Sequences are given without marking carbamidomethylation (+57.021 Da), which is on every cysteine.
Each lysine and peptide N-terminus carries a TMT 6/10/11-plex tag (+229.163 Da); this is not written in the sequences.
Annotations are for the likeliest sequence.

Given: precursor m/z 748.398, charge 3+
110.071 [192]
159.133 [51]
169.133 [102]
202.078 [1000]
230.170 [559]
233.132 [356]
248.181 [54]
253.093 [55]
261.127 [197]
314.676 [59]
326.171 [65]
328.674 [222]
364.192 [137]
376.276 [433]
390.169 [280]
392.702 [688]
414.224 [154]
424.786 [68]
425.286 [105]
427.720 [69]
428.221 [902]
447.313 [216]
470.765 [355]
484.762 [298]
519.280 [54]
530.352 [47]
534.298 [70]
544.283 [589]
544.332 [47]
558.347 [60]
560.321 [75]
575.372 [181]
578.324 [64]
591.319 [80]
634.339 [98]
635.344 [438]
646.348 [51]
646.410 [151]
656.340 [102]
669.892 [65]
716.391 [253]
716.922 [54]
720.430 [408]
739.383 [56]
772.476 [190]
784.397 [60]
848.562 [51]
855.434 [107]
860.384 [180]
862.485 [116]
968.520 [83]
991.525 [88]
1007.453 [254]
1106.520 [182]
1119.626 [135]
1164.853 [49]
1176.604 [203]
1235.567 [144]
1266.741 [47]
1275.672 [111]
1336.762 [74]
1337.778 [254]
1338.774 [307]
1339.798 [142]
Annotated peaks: b7++ (428.221), b6++ (392.702), cleaved tag (230.170), y1 (376.276), b8++ (484.762), b4++ (328.674), y2 (447.313), y10 (1176.604), immonium H (110.071), y3 (575.372), y4 (646.410), b5++ (364.192), y6 (862.485), y11 (1275.672), b7 (855.434), b4 (656.340), y7 (991.525), b8 (968.520), b11++ (591.319), b9++ (534.298), y3-NH3 (558.347), b6 (784.397), b3 (519.280)
Suggested sequence: TMGHAGAIVGGAEDTAQAK
Chance of being right: 99%
Intensity explained: 41%
Bonds covered: 14 of 18
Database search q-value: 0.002
Neutral mass: 2242.172 Da
Order not fixed by the main ion series: T1-G3, D14-T15

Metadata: The analysed material came from Chryseobacterium sp. P567. Protein cleavage by trypsin. For these measurements the instrument was Orbitrap Exploris 480 and fragmentation was done by HCD.